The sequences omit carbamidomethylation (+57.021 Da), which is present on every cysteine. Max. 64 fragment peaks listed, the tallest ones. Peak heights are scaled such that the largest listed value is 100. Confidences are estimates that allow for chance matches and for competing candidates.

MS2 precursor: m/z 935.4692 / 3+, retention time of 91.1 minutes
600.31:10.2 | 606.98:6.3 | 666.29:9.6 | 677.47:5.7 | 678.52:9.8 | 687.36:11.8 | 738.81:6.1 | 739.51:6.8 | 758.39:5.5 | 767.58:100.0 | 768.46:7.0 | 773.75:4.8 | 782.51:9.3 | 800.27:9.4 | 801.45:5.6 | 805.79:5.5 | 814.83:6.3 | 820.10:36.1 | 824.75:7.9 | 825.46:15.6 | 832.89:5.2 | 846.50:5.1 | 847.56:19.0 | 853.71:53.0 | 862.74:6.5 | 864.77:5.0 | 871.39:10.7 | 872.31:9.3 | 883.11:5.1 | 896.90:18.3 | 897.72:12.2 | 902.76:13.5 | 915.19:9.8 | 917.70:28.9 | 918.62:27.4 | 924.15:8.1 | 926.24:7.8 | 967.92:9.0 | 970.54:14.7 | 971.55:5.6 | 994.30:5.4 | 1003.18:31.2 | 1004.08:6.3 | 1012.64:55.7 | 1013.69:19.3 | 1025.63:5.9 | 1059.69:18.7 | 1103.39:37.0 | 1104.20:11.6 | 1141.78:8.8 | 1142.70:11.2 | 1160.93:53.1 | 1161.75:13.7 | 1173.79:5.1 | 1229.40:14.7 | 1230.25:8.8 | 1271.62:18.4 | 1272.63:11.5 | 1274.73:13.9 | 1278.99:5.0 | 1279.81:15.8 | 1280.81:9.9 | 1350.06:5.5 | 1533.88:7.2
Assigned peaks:
mz,ion
600.31,b5
687.36,b6 or y6
738.81,y13++
758.39,y14-H2O++
767.58,y14++
782.51,b7-H2O
820.10,y23+++
853.71,y24+++
871.39,b8
896.90,b17++
902.76,y25+++
967.92,y18++
970.54,b9
971.55,b9 13C
1003.18,y19++
1012.64,y9
1013.69,y9 13C
1059.69,y20++ or b20++
1103.39,y21++
1141.78,y10
1160.93,y22++
1229.40,y23++
1271.62,b12
1272.63,b12 13C
1279.81,y24++
1533.88,y14
Hits:
1. VFTHDSIAVGEDGPTHEPVEQLASLR: confident, 99%
PTMs: none; Chemical formula: C122H190N34O42; Theoretical neutral mass: 2803.3777 Da; Error: +2.9 ppm; Bond coverage: 12 of 25; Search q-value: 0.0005; Protein match: Transketolase (tkt, P45694); Taxon: Bacillus subtilis; Peptide ends: one end was not made by the enzyme; Residues the ladder does not order: S6-I7, G10-D12, P14-H16, P18-R26

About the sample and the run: Organism of origin: Bacillus subtilis subsp. subtilis str. 168. Experimental condition: strain: 168 trp+; material: cells; extract: trypsin digest; method: LTQ Orbitrap Elite, CID. Proteolytic enzyme: trypsin. How were the ions fragmented? By CID. Expect fragment mass errors of up to 0.5 m/z.